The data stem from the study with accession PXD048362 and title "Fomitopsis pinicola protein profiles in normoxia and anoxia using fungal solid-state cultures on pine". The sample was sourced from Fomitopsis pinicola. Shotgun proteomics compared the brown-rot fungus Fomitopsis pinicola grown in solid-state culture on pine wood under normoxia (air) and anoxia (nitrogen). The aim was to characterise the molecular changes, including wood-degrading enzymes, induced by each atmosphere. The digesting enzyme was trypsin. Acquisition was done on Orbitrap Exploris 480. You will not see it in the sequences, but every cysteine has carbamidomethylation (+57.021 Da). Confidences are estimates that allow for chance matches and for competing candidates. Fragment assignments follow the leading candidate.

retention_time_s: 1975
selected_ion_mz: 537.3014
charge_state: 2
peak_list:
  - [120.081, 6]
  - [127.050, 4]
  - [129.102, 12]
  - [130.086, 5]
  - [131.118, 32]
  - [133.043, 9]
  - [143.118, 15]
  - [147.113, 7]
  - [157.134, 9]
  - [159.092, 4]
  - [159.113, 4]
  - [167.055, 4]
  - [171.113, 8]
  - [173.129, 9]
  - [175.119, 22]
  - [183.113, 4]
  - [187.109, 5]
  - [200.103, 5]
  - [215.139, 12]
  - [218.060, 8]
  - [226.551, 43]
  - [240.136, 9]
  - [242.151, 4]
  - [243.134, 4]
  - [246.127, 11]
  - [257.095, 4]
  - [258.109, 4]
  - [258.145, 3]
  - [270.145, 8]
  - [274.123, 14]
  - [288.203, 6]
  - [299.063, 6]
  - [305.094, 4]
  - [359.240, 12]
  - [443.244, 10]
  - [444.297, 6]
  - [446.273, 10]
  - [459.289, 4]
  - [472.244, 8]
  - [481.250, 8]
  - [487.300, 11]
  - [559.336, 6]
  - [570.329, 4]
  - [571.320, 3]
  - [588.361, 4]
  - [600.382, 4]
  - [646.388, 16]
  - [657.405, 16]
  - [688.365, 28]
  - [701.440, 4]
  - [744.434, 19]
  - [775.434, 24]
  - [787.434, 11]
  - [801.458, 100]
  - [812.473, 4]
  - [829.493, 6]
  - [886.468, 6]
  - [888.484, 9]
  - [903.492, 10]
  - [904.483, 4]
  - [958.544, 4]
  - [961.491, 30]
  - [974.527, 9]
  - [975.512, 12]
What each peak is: a2 (143.118); b2 (171.113); y1 (175.119); y2 (288.203); y3 (359.240); y8-H2O^2+ (443.244); y4 (446.273); y6 (646.388); y7 (775.434); y8-NH3 (886.468); y8 (903.492); y9 (974.527)
Leading candidate: VAQESLSALR
ID confidence: confident
Molecular formula: C45H80N14O16; Calculated monoisotopic mass: 1072.5877 Da; Precursor mass error: +0.5 ppm; Bond coverage: 8 of 9; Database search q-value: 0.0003; Measured neutral mass: 1072.588 Da
Probably co-isolated: LCGSGLQAIR (2+, m/z 537.79): b2 (274.123); y4 (487.300); y5 (600.382); y6 (657.405); y7 (744.434); y8 (801.458); y9 (961.491)